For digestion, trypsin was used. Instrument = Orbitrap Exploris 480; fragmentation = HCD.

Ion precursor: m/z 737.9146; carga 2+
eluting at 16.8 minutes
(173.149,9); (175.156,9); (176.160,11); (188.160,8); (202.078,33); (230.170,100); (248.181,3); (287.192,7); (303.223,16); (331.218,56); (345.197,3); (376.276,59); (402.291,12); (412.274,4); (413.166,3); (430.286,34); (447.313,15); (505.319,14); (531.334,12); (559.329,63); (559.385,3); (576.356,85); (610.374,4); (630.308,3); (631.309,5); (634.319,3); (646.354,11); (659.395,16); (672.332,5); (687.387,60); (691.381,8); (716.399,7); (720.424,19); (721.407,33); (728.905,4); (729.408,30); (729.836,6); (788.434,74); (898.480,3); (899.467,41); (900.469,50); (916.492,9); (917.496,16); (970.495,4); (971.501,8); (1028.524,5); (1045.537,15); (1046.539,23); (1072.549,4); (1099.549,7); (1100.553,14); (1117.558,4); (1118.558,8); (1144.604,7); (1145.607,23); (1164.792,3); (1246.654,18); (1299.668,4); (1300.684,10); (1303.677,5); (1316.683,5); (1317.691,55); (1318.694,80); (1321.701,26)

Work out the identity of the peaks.
mz,ion
230.170,whole tag
303.223,a1
331.218,b1
376.276,y1
402.291,a2
412.274,b2-H2O
413.166,int(PDAE)
430.286,b2
505.319,y2
531.334,a3
559.329,b3
576.356,y3
659.395,a4
687.387,b4
691.381,y4
728.905,p-H2O^2
788.434,y5
898.480,y6-H2O
899.467,b6
916.492,y6
1045.537,y7
1099.549,b8
1144.604,y8

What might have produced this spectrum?
  [TMT6plex]-TVEQPDAEK[TMT6plex] (99%)

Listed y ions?
y1, y2, y3, y4, y5, y6, y7 and y8.

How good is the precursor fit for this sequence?
That is an error of +4.5 ppm, since the calculated m/z is 737.9113.